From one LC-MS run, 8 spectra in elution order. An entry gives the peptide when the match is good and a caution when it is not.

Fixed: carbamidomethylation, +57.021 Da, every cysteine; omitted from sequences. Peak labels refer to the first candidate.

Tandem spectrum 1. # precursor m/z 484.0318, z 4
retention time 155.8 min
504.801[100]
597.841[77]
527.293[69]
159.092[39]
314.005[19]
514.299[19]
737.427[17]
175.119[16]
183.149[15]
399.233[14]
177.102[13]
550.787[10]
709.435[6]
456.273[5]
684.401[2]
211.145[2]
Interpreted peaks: 159.092 = imm(W), 175.119 = y1, 183.149 = int. PI-CO, 211.145 = int. PI, 399.233 = b3, 456.273 = y8^2+, 504.801 = y9^2+, 527.293 = b4, 597.841 = y10^2+, 709.435 = a6, 737.427 = b6
Suggested sequence: RLEQPIWPAERLPGLR selected as M+2
Confidence: 0.90
Modifications: none
Calculated monoisotopic mass: 1930.0901 Da
Protein match: Alpha-2-macroglobulin (yfhM, Q88QC4)

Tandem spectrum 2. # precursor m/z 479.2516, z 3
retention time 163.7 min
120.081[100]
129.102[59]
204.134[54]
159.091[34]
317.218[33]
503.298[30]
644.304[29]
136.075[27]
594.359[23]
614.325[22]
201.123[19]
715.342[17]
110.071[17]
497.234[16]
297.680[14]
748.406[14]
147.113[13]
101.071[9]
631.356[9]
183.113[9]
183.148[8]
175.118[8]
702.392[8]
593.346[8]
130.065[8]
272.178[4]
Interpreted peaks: 101.071 = imm(Q), 120.081 = imm(F), 129.102 = y1-H2O, 147.113 = y1, 159.091 = imm(W), 204.134 = y2, 317.218 = y3, 497.234 = b5-H2O, 503.298 = y4, 614.325 = y5-NH3, 631.356 = y5, 644.304 = b6-H2O, 702.392 = y6, 715.342 = b7-H2O
Suggested sequence: EDAKAFAAQWLGK selected as M+1
Confidence: 0.99
Modifications: none
Calculated monoisotopic mass: 1433.7303 Da
Protein match: Succinate--CoA ligase [ADP-forming] subunit beta (sucC, Q88FB2)

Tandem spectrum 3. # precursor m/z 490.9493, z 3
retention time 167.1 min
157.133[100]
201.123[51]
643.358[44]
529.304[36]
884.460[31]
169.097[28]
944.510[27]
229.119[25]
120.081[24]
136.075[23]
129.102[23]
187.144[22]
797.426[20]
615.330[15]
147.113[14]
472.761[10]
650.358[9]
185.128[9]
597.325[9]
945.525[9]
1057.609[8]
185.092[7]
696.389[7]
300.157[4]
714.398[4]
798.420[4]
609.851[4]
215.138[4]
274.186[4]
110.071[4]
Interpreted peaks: 129.102 = y1-H2O, 147.113 = y1, 157.133 = a2, 185.128 = b2, 201.123 = int. ID-CO, 229.119 = int. ID, 300.157 = b3, 472.761 = y9^2+, 529.304 = y10^2+, 643.358 = y12^2+, 944.510 = y9, 1057.609 = y10
Suggested sequence: AIDIIGGLREGLDK selected as M+1
Confidence: 0.90
Modifications: none
Calculated monoisotopic mass: 1468.8249 Da
Protein match: Flagellar secretion chaperone FliS (fliS, Q88ES8)

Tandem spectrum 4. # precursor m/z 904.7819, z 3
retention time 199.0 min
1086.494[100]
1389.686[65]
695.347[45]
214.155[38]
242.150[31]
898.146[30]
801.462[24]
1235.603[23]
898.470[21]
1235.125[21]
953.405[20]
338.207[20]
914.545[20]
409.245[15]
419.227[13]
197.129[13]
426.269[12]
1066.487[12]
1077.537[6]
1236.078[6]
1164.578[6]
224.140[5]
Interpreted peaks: 214.155 = a2, 224.140 = b2-H2O, 242.150 = b2, 338.207 = b3-NH3, 409.245 = b4-NH3, 426.269 = b4, 953.405 = y8, 1066.487 = y9, 1086.494 = y18^2+
Suggested sequence: QIIAIPEFTECDKVIGEDCFVAR selected as M+2
Confidence: 0.60
Other candidates: something else - 0.40

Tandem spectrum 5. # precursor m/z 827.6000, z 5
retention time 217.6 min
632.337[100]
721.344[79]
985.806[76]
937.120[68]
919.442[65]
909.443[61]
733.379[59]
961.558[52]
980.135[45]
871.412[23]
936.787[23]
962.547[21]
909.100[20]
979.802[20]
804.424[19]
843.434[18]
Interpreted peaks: 632.337 = y6, 733.379 = y7, 804.424 = y8, 871.412 = b24^3+, 909.100 = b25^3+, 919.442 = y9, 985.806 = b27^3+
Suggested sequence: NVMGWKDANSTEFDRNSGHPVVGLITEWADATGAVETR selected as M+3
Confidence: 0.55
Other candidates: something else - 0.45

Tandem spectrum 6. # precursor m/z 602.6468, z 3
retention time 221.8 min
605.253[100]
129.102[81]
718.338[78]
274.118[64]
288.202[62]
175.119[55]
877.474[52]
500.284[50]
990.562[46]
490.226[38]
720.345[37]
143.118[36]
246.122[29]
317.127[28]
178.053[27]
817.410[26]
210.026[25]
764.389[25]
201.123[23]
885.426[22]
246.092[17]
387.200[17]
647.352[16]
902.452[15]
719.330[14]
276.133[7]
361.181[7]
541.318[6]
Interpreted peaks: 175.119 = y1, 246.122 = a2, 274.118 = b2, 288.202 = y2, 387.200 = b3, 500.284 = b4, 647.352 = y5, 902.452 = b8
Suggested sequence: SWLISTVDQQFPDLR selected as M+1
Confidence: 0.99
Modifications: none
Calculated monoisotopic mass: 1803.9155 Da
Protein match: RND efflux transporter (PP_1517, Q88MQ3)

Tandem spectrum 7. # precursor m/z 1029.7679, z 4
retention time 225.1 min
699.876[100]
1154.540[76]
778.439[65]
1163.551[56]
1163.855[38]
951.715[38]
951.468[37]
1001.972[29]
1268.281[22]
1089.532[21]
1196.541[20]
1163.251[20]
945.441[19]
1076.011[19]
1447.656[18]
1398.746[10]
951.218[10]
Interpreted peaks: 699.876 = y13^2+, 951.218 = y35^4+, 951.468 = y35^4+ isotope, 951.715 = y35^4+ 2nd isotope, 1001.972 = y19^2+, 1154.540 = y22^2+, 1398.746 = y13
Suggested sequence: SLIPHLFDGKLPDFNLGTFNGASCDPALADRLQGVCAK selected as M+1
Confidence: 0.60
Other candidates: something else - 0.40

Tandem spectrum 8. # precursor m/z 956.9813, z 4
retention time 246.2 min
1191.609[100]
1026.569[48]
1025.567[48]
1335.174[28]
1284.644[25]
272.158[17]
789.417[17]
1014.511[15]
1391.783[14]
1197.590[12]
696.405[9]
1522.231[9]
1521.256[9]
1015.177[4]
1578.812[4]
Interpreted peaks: 272.158 = b3, 1014.511 = y27^3+, 1191.609 = y21^2+, 1284.644 = y22^2+, 1335.174 = y23^2+, 1521.256 = y27^2+
Suggested sequence: TVAFSYIGSDITWPIYWHGALGQAKQDLDETALR selected as M+2
Confidence: 0.60
Other candidates: something else - 0.40

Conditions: The biological material was derived from Pseudomonas putida KT2440. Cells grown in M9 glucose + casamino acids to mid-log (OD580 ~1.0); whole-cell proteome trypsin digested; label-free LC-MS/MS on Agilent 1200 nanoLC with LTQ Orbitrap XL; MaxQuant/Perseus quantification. Experimental condition: strain: PaW85 (KT2440 isogenic); material: whole cells; genotype: truA deletion; medium: M9 glucose + casamino acids; time: mid-log phase. Protein cleavage by trypsin. Instrument for these spectra: LTQ Orbitrap XL.